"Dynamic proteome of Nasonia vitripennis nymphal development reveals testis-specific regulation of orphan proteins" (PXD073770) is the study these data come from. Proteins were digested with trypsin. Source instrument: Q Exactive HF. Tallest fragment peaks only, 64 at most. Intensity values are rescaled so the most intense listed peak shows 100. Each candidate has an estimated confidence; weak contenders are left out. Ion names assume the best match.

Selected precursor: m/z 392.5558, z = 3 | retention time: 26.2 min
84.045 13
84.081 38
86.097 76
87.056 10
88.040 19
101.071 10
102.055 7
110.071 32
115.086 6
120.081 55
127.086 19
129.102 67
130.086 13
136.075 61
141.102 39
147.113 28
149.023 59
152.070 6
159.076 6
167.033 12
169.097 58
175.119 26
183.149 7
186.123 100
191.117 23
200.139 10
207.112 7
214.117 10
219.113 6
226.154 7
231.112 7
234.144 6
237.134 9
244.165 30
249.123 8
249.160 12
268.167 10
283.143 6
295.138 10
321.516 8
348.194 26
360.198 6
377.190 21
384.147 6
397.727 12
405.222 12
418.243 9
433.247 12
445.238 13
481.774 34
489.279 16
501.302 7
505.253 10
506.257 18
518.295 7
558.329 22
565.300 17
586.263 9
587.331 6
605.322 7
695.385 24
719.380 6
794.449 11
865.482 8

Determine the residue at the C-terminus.
K (lysine).

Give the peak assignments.
147.113: y1, 244.165: y2, 445.238: y4, 558.329: y5, 695.385: y6, 348.194: y6^2, 794.449: y7, 397.727: y7^2, 865.482: y8, 433.247: y8^2, 481.774: y9^2, 321.516: y9^3, 214.117: b2, 129.102: y1-18, 130.086: y1-17, 226.154: y2-18, 87.056: a1, 186.123: a2, 268.167: internal VPA, 405.222: internal PAVH, 84.081: K-17 immonium, 86.097: L/I immonium, 110.071: H immonium

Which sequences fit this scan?
NVPAVHISNPK (99%)